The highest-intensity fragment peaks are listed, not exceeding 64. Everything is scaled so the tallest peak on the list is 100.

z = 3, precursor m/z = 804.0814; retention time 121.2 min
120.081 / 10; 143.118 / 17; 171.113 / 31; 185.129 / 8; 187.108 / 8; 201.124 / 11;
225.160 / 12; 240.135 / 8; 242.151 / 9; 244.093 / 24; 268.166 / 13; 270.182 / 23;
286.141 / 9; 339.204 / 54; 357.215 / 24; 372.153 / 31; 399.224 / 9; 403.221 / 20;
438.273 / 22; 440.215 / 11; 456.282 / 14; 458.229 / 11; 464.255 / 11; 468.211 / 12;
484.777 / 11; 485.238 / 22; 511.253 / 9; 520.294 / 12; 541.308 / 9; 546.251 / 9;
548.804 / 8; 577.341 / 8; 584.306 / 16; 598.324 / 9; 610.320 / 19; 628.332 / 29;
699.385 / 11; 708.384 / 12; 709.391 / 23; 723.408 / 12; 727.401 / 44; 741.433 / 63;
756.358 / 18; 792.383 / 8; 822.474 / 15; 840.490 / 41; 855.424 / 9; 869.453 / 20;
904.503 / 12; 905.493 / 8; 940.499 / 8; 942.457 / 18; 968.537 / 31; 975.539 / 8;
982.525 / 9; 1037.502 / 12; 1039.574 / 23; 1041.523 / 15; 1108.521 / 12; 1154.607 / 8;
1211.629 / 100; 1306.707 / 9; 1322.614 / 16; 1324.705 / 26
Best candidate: GSGTEVTYELAVDLAVPMIGM[Oxidation]LK (fairly high)
Modified residues: oxidation on M21
Elemental formula: C106H176N24O35S2
Calculated mass: 2409.2171 Da
Precursor mass error: +2.2 ppm
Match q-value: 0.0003
Protein's organism: Mycobacterium tuberculosis
Measured neutral mass: 2409.222 Da
Peak assignments: y7++ 403.221 | y4 464.255 | y5 577.341 | y6 708.384 | y7-CH4SO 741.433 | y8 904.503 | y17++ 940.499 | y9 975.539 | b11 1108.521 | b13 1322.614

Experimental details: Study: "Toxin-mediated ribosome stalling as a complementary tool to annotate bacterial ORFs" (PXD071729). Material from Mycobacterium tuberculosis H37Rv was analysed. Peptides were produced with trypsin as the protease. Mass spectrometer used: Orbitrap Eclipse.